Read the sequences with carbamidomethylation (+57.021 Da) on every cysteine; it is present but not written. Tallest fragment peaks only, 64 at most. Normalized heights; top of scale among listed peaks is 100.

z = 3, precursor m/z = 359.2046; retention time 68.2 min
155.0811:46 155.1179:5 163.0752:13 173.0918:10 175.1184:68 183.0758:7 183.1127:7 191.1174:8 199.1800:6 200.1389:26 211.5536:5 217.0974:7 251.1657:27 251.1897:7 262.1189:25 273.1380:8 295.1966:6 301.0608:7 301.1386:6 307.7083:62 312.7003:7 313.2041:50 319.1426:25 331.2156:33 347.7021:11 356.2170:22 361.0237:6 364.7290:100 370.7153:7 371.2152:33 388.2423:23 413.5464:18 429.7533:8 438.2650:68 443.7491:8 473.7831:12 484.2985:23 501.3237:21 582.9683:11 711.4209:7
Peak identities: 175.1184 y1 +R, 331.2156 y2 +R, 388.2423 y3 +G, 501.3237 y4 +I, 251.1657 y4^2, 307.7083 y5^2 +I, 364.7290 y6^2 +N, 438.2650 y7^2 +F, 473.7831 y8^2 +A, 371.2152 y3-NH3, 484.2985 y4-NH3, 711.4209 y6-NH3, 356.2170 y6-NH3^2, 429.7533 y7-NH3^2, 183.0758 b2-H2O, 173.0918 a2, 262.1189 int FN
Best hit: EAFNIIGRR 0.99
Monoisotopic mass: 1074.5934 Da | Error: -1.4 ppm | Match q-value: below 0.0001 | Protein: GPI-anchor transamidase component PIGS (Pigs, Q6PD26) | Position in protein: 177-185 | Protein's organism: Mus musculus | Residues the ladder does not order: none

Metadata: The sample originates from Mus musculus. Conditions of this sample: strain: conditionally immortalized mouse podocyte line; material: differentiated podocytes (cultured cells); treatment: dasatinib; dose: 2 µM; time: 1 h treatment; extract: phosphotyrosine immunoprecipitation, in-gel trypsin digest. The sample was digested using trypsin. Analysis was carried out on Q Exactive.